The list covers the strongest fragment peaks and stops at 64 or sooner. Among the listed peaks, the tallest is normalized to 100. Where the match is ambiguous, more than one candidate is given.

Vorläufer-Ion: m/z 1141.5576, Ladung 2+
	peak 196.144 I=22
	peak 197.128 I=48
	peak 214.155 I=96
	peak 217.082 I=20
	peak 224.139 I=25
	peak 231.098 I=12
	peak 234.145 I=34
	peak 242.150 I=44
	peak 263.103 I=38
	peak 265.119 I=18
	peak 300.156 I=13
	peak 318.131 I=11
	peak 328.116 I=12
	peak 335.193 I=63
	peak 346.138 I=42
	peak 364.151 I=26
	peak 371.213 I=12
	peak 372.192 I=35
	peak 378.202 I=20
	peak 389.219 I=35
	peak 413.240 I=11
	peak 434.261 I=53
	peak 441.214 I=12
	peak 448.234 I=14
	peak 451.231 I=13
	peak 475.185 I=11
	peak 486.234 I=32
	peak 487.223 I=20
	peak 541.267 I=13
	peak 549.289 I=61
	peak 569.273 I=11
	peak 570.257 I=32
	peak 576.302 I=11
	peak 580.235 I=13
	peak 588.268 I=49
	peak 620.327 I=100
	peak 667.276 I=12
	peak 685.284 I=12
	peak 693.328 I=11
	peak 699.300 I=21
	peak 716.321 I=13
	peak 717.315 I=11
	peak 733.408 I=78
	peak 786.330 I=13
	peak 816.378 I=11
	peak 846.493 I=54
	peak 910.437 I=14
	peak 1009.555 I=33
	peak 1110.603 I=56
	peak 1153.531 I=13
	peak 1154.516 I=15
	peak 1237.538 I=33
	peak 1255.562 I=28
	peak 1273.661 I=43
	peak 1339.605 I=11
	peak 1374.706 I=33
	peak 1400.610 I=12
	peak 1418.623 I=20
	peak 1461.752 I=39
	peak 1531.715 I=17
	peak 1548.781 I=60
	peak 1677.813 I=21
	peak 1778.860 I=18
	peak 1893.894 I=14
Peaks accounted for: {"214.155": "a2", "217.082": "internal DT", "224.139": "b2-H2O", "231.098": "internal TE", "234.145": "y2", "242.150": "b2", "263.103": "internal FD", "265.119": "internal TY", "300.156": "internal LAD", "318.131": "internal TES", "335.193": "y3", "346.138": "internal FDT-H2O", "364.151": "internal FDT", "371.213": "b3-H2O", "372.192": "b3-NH3", "378.202": "internal TYL", "389.219": "b3", "413.240": "internal LLAD", "434.261": "y4", "486.234": "b4-H2O", "487.223": "b4-NH3", "541.267": "internal YTYL", "549.289": "y5", "588.268": "b5-NH3", "620.327": "y6", "716.321": "b6-H2O", "717.315": "b6-NH3", "733.408": "y7", "846.493": "y8", "1009.555": "y9", "1110.603": "y10", "1255.562": "b11-H2O", "1273.661": "y11", "1374.706": "y12", "1418.623": "b12-H2O", "1461.752": "y13", "1548.781": "y14", "1677.813": "y15", "1778.860": "y16", "1893.894": "y17"}
Assignment: QLFDTESSTYTYLLADVTSK
Est. probability: 0.99
Modifications: none
Formula: C102H156N22O37
Calculated monoisotopic mass: 2281.1002 Da
Precursor mass error: +0.2 ppm
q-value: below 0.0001
Observed mass: 2281.101 Da
Order not shown by the fragments: Q1-L2, S19-K20

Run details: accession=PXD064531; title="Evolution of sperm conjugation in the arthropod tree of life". Proteins were digested with trypsin. The instrument used was Orbitrap Fusion Lumos.